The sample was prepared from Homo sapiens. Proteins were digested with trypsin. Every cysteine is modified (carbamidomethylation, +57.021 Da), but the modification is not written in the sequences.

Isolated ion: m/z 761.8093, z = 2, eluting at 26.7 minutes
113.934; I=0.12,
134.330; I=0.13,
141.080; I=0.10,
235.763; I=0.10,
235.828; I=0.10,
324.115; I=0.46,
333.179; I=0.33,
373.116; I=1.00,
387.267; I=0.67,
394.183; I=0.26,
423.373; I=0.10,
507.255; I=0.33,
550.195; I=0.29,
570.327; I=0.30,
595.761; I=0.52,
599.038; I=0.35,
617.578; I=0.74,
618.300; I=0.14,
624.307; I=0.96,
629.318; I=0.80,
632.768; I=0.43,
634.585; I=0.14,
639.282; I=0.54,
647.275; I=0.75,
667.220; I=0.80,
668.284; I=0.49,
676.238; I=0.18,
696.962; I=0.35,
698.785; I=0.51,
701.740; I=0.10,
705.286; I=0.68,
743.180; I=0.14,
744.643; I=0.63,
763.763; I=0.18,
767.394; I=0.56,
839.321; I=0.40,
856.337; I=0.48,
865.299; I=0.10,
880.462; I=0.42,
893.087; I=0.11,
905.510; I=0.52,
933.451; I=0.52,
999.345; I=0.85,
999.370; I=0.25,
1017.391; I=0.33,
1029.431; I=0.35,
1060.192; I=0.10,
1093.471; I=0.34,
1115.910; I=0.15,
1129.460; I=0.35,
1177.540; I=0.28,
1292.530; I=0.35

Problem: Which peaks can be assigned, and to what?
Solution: y3 +EGK (333.179), y7 (856.337), y9 +LC (1129.460), y10 +Y (1292.530), b4 (507.255), y6-H3PO4 (629.318), y7-NH3 (839.321), y8-NH3 (999.345)

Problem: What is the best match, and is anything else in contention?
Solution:
1) TEYLCENS(+79.97)LEGK, probability 95%
2) TEY(+79.97)LCENSLEGK, probability 5%